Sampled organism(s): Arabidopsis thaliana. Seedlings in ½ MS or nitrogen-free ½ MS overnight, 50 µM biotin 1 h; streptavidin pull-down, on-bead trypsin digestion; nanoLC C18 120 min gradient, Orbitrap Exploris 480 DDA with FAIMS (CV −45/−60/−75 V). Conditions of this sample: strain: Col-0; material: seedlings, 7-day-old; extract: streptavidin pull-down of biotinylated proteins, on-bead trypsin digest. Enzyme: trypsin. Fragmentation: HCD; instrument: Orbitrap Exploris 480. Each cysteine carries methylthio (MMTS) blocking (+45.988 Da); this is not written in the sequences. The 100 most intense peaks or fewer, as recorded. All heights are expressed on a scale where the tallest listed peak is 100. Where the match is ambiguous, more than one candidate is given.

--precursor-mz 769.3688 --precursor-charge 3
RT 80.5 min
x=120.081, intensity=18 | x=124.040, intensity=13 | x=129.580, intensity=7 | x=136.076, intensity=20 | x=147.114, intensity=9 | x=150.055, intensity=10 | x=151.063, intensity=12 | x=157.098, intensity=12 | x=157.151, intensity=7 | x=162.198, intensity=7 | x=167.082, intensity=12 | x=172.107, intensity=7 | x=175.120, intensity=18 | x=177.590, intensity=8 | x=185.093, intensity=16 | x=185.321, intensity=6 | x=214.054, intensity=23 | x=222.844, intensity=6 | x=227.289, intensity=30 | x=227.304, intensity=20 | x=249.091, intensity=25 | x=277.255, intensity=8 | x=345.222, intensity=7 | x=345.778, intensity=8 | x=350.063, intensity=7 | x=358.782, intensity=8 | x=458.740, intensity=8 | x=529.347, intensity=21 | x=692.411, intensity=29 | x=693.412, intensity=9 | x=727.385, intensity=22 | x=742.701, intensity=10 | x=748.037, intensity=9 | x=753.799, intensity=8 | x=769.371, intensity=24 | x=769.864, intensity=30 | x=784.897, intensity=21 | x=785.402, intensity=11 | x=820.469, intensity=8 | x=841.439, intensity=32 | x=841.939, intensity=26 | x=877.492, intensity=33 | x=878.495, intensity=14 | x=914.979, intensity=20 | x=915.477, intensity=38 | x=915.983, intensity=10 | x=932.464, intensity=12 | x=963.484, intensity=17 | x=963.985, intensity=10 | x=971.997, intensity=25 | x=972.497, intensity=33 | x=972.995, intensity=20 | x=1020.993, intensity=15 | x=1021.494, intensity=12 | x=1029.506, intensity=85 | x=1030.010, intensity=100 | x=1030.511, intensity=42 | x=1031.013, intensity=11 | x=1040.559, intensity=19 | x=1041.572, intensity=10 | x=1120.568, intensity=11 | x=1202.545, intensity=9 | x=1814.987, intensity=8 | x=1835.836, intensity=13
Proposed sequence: TM[Oxidation]N[Deamidated]NFLDREQYGQYALAVR
Estimated probability: 0.70
Alternatives: TM[Oxidation]NN[Deamidated]FLDREQYGQYALAVR 0.20
Protein match: Desmoglein-1 (DSG1, Q02413); Neutral mass: 2305.085 Da
Peaks accounted for for the first candidate: y17 2+ isotope (1030.010), y17 2+ (1029.506), y17 2+ 2nd isotope (1030.511), y15 2+ isotope (915.477), y16 2+ isotope (972.497), y8 (877.492), y14 2+ (841.439), y6 (692.411), y14 2+ isotope (841.939), b2 (249.091), y16 2+ (971.997), precursor 3+ (769.371), y12 2+ (727.385), y13 2+ (784.897), y5 (529.347), y16 2+ 2nd isotope (972.995), y15 2+ (914.979), Y immonium (136.076), y9 (1040.559), F immonium (120.081), y1 (175.120), y16-NH3 2+ (963.484), b2-CH4SO (185.093), y17-NH3 2+ (1020.993), y8 isotope (878.495), y17-NH3 2+ isotope (1021.494), y17 2+ 3rd isotope (1031.013), y13 2+ isotope (785.402), y16-NH3 2+ isotope (963.985), y15 2+ 2nd isotope (915.983), y6 isotope (693.412), precursor-CH4SO 3+ (748.037), b10-CH4SO (1202.545), y7 (820.469), y3 (345.222)